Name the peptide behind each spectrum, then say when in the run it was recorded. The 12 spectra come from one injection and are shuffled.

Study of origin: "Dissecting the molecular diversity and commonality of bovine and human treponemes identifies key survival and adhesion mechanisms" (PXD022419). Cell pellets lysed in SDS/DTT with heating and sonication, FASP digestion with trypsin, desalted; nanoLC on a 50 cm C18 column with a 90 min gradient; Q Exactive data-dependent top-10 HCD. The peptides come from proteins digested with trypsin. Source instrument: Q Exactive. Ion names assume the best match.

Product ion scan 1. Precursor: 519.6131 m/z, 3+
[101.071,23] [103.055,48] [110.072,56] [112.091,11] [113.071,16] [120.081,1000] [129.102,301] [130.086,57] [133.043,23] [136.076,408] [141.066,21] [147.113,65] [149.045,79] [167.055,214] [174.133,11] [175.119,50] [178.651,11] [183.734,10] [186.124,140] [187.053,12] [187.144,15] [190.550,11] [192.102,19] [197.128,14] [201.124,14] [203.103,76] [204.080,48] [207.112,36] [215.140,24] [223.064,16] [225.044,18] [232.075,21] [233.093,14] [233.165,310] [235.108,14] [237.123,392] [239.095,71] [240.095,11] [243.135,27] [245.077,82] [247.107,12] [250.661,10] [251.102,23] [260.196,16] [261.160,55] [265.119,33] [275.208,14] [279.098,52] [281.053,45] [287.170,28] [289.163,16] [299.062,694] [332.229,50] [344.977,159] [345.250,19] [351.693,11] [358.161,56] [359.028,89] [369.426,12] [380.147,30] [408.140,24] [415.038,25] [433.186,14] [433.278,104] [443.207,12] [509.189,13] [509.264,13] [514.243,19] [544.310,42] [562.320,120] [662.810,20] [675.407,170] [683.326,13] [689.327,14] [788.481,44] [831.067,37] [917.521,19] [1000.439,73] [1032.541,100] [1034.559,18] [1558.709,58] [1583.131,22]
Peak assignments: 147.113 y1, 275.208 y2, 332.229 y3, 433.278 y4, 562.320 y5, 675.407 y6, 788.481 y7, 917.521 y8, 1032.541 y9, 261.160 b2, 129.102 y1-H2O, 130.086 y1-NH3, 544.310 y5-H2O, 233.165 a2, 186.124 int(GK), 187.144 int(LT-CO), 197.128 int(LT-H2O), 215.140 int(LT), 237.123 int(TY-CO), 243.135 int(EI), 245.077 int(DE), 247.107 int(TY-H2O), 251.102 int(YD-CO), 265.119 int(TY), 279.098 int(YD), 287.170 int(TGK), 358.161 int(DEI), 380.147 int(TYD), 408.140 int(YDE), 509.189 int(TYDE), 120.081 imm. F, 136.076 imm. Y
Peptide: FLTYDEIIETGKK 0.99
Elution time: 45.7 minutes

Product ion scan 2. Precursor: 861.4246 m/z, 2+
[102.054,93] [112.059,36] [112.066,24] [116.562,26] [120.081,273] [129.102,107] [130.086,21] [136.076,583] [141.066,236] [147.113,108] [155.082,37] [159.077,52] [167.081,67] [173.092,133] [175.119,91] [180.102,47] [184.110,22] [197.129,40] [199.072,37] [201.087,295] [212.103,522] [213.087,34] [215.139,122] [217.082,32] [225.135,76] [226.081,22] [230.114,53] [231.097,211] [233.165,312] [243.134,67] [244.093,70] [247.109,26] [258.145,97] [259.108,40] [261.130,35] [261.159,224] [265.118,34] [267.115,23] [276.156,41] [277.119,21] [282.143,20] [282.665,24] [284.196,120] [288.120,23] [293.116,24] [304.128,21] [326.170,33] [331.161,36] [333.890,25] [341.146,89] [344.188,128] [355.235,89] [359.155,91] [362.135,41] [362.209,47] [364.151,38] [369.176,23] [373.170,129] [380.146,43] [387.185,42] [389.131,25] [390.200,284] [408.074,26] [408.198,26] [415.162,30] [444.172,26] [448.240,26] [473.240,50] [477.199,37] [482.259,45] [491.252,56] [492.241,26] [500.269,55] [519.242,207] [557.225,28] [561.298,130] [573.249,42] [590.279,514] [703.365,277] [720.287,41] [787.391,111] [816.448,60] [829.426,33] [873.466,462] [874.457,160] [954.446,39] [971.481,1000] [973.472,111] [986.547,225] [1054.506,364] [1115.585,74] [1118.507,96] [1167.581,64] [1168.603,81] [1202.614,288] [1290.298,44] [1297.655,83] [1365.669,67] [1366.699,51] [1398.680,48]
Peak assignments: 175.119 y1, 561.298 y5, 787.391 y7, 971.481 y9, 1118.507 y10, 261.159 b2, 362.209 b3, 491.252 b4, 954.446 y9-NH3, 473.240 b4-H2O, 233.165 a2, 829.426 precursor-CH4SO++, 258.145 int(GSL), 282.143 int(PSP), 387.185 int(EGSL), 102.054 imm. E, 120.081 imm. F
Peptide: FITEIM[Oxidation]PSPEGSLER 0.99
Elution time: 46.7 minutes

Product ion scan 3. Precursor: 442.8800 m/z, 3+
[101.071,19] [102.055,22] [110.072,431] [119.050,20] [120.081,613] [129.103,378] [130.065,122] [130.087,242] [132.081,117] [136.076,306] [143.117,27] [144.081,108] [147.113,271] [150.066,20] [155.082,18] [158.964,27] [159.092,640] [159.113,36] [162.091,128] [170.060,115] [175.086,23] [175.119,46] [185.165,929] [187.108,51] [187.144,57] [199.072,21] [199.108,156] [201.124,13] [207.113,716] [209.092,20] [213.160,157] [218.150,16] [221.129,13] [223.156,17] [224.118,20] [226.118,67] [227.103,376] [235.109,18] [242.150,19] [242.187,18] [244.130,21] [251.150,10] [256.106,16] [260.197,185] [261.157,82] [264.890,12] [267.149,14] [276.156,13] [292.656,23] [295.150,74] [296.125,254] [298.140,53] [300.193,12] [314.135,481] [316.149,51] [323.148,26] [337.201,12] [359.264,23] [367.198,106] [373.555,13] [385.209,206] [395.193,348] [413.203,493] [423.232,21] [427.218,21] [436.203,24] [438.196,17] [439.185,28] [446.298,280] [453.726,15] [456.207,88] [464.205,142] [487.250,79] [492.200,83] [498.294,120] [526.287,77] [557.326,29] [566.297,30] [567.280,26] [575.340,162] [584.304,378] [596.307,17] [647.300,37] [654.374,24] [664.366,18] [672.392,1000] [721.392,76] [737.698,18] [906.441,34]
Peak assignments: 147.113 y1, 261.157 y2, 487.250 y4, 244.130 y4++, 584.304 y5, 292.656 y5++, 906.441 y9, 453.726 y9++, 235.109 b2, 129.103 y1-H2O, 130.087 y1-NH3, 566.297 y5-H2O, 567.280 y5-NH3, 207.113 a2, 323.148 int(GGAH), 438.196 int(PPEN), 102.055 imm. E, 110.072 imm. H, 120.081 imm. F, 159.092 imm. W
Peptide: SFWGGAHPPENK 0.99
Likely also present: VLPESVIK, charge 2, m/z 442.78; its peaks: 213.160 b2, 260.197 y2, 359.264 y3, 446.298 y4, 526.287 b5, 575.340 y5, 672.392 y6
Elution time: 34.2 minutes

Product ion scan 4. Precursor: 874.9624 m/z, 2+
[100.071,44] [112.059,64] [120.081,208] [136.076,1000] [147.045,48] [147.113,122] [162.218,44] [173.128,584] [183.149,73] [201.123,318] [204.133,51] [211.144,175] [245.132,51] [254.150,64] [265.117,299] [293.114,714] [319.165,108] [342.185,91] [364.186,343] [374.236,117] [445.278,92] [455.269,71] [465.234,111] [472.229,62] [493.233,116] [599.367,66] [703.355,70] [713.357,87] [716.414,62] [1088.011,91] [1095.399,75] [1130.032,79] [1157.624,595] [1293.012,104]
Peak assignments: 147.113 y1, 204.133 y2, 374.236 y4, 445.278 y5, 703.355 y7, 1157.624 y11, 201.123 b2, 364.186 b3, 493.233 b4, 173.128 a2, 465.234 a4, 183.149 int(PL-CO), 211.144 int(PL), 245.132 int(LM), 265.117 int(YE-CO), 293.114 int(YE), 342.185 int(PLM), 455.269 int(PLML), 713.357 int(PLMLEE), 136.076 imm. Y
Peptide: SIYEVPLMLEEAGLGK 0.99
Elution time: 69.4 minutes

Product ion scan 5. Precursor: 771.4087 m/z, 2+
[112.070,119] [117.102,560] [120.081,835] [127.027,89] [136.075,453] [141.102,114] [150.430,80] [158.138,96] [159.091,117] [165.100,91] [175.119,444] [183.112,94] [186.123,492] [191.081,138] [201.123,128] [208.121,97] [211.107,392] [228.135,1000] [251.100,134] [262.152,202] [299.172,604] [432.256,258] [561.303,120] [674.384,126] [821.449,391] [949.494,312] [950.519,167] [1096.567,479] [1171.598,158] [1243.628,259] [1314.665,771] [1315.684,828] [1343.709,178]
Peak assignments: 175.119 y1, 262.152 y2, 432.256 y4, 561.303 y5, 674.384 y6, 821.449 y7, 949.494 y8, 1096.567 y9, 1243.628 y10, 1314.665 y11, 228.135 b2, 299.172 b3, 211.107 b2-NH3, 183.112 int(IS-H2O), 201.123 int(IS), 120.081 imm. F
Peptide: VQAFFQFLEGISR 0.99
Elution time: 72.1 minutes

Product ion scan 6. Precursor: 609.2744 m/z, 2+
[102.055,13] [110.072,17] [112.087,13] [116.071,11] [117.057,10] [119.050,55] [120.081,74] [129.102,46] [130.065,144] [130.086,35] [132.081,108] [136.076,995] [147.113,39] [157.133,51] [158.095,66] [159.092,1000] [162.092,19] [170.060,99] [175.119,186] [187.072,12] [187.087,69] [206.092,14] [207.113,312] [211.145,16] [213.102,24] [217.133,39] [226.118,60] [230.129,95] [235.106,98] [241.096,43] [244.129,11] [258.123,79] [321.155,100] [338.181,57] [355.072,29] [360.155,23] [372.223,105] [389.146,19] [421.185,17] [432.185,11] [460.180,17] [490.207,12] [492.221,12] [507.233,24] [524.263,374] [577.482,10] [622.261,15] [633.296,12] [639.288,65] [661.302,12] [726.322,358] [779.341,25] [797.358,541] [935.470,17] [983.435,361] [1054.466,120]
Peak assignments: 175.119 y1, 338.181 y2, 524.263 y3, 639.288 y4, 726.322 y5, 797.358 y6, 983.435 y7, 1054.466 y8, 235.106 b2, 421.185 b3, 492.221 b4, 158.095 y1-NH3, 321.155 y2-NH3, 507.233 y3-NH3, 622.261 y4-NH3, 779.341 y6-H2O, 207.113 a2, 230.129 int(AW-CO), 258.123 int(AW), 389.146 int(SDW), 460.180 int(WASD), 112.087 imm. R-NH3, 136.076 imm. Y, 159.092 imm. W
Peptide: YAWASDWYR 0.99
Elution time: 51.4 minutes

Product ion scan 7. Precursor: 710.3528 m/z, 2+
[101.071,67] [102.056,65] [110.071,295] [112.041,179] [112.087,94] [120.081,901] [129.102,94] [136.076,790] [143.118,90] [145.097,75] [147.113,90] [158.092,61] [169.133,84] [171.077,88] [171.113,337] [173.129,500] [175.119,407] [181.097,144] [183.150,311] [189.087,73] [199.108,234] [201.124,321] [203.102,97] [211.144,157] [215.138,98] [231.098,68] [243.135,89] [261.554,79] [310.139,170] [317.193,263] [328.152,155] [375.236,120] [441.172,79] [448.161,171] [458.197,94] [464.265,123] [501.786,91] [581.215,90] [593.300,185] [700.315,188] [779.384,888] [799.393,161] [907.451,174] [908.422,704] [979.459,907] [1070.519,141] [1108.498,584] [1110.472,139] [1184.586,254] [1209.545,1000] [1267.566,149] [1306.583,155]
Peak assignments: 175.119 y1, 317.193 y3, 464.265 y4, 593.300 y5, 779.384 y6, 908.422 y7, 979.459 y8, 1108.498 y9, 1209.545 y10, 1306.583 y11, 211.144 b2, 158.092 y1-NH3, 183.150 a2, 171.113 int(PT-CO), 181.097 int(PT-H2O), 199.108 int(PT), 203.102 int(TE-CO), 231.098 int(TE), 102.056 imm. E, 112.087 imm. R-NH3, 120.081 imm. F
Peptide: LPTEAEWEFAAR 0.99
Elution time: 50.3 minutes

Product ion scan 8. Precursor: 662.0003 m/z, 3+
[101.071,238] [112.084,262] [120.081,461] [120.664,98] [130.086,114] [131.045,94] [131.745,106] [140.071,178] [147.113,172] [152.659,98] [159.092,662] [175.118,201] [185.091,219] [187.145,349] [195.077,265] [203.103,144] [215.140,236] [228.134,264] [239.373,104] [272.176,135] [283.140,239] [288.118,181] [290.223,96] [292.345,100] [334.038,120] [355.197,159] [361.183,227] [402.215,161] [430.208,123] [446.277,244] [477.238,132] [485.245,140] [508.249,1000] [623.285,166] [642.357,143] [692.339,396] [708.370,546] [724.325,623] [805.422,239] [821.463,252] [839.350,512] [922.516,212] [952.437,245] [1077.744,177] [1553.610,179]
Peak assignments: 175.118 y1, 361.183 y3, 508.249 y4, 623.285 y5, 724.325 y6, 839.350 y7, 952.437 y8, 692.339 b6, 805.422 b7, 283.140 int(PGQ), 430.208 int(PGQF), 642.357 int(PGQFVI), 101.071 imm. Q, 120.081 imm. F
Peptide: YPGQFVIVQIDTDFGER 0.99
Elution time: 72.6 minutes

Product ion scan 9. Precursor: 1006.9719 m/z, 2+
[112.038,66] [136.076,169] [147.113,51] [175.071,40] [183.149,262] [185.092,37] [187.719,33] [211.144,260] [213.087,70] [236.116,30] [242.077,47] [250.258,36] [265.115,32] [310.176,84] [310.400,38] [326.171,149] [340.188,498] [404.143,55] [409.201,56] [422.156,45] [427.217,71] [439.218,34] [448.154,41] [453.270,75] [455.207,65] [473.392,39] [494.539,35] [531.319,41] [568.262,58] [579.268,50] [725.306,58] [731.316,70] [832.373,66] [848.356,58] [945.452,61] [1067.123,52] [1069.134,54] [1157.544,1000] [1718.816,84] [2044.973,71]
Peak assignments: 147.113 y1, 310.176 y2, 439.218 y3, 568.262 y4, 731.316 y5, 832.373 y6, 945.452 y7, 1157.544 y9, 579.268 y9++, 404.143 b5, 242.077 b3-H2O, 725.306 b8-H2O, 175.071 a2, 183.149 int(PL-CO), 185.092 int(SP), 211.144 int(PL), 213.087 int(PD), 326.171 int(IPD), 340.188 int(PLE), 422.156 int(YEE), 427.217 int(SPLE), 453.270 int(PLEI), 136.076 imm. Y
Peptide: DSGGSPLEIPDLTYEEYK 0.99
Elution time: 63.5 minutes

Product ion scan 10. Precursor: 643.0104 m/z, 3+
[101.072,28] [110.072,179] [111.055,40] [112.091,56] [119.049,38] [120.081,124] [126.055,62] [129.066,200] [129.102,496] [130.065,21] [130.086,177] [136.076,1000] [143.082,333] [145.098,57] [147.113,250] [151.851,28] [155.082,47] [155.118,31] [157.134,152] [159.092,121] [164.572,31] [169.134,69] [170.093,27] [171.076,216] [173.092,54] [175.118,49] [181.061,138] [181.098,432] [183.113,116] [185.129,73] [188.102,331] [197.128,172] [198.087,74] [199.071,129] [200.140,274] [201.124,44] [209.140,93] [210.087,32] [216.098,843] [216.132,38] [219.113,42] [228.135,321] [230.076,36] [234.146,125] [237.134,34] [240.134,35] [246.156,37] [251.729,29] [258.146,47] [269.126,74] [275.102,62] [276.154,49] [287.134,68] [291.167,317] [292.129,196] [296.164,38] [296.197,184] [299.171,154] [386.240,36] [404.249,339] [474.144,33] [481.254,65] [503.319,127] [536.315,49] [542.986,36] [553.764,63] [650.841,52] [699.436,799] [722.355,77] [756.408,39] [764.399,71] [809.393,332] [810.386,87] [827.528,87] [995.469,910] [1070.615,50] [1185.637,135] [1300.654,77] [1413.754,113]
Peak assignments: 147.113 y1, 234.146 y2, 291.167 y3, 404.249 y4, 503.319 y5, 699.436 y7, 827.528 y8, 1070.615 y10, 1185.637 y11, 1300.654 y12, 650.841 y12++, 1413.754 y13, 764.399 y14++, 216.098 b2, 287.134 b3, 129.102 y1-H2O, 130.086 y1-NH3, 216.132 y2-H2O, 386.240 y4-H2O, 198.087 b2-H2O, 199.071 b2-NH3, 269.126 b3-H2O, 188.102 a2, 240.134 int(LGS-H2O), 258.146 int(LGS), 296.197 int(PVV), 299.171 int(ALN), 474.144 int(DDNE)
Peptide: NTALNLDDNEKPVVLGSK 0.99
Elution time: 39.5 minutes

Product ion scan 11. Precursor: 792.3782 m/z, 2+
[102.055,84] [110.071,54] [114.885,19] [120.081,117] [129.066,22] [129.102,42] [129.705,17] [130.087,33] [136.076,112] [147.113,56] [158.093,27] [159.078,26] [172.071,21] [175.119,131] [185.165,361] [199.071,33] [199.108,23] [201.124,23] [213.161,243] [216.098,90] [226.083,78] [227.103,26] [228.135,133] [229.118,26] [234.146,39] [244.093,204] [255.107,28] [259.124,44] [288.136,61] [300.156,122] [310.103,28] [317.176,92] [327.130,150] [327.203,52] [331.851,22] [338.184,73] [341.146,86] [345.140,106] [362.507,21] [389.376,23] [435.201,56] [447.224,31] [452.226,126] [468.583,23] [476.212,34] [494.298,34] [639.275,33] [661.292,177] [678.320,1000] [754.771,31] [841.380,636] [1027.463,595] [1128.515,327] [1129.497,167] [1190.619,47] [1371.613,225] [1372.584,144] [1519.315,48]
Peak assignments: 175.119 y1, 338.184 y2, 452.226 y3, 678.320 y5, 841.380 y6, 1027.463 y7, 1128.515 y8, 1371.613 y10, 213.161 b2, 327.203 b3, 158.093 y1-NH3, 435.201 y3-NH3, 661.292 y5-NH3, 185.165 a2, 199.108 int(PE-CO), 216.098 int(NE-CO), 226.083 int(NE-H2O), 227.103 int(PE), 228.135 int(LN), 244.093 int(NE), 288.136 int(TW), 327.130 int(NET-H2O), 341.146 int(PEN), 345.140 int(NET), 102.055 imm. E, 136.076 imm. Y
Peptide: VLNETWYPENYR 0.99
Elution time: 46.2 minutes

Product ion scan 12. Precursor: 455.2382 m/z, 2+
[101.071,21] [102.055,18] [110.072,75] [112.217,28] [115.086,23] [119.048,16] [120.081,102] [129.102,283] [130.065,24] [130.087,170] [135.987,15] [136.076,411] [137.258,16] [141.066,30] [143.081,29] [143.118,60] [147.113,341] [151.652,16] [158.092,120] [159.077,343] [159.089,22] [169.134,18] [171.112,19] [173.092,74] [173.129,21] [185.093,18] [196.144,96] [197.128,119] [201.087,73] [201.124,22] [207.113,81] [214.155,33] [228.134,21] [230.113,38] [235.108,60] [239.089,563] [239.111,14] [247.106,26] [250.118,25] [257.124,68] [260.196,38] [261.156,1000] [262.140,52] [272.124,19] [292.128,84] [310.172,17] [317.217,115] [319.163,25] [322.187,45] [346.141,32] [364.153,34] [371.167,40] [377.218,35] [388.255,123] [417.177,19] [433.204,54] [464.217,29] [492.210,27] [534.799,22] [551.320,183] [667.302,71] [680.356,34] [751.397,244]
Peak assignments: 147.113 y1, 260.196 y2, 317.217 y3, 388.255 y4, 551.320 y5, 680.356 y6, 751.397 y7, 159.077 b2, 230.113 b3, 129.102 y1-H2O, 130.087 y1-NH3, 141.066 b2-H2O, 272.124 int(AAE), 292.128 int(YAG), 102.055 imm. E, 136.076 imm. Y
Peptide: SAAEYAGIK 0.99
Elution time: 25.0 minutes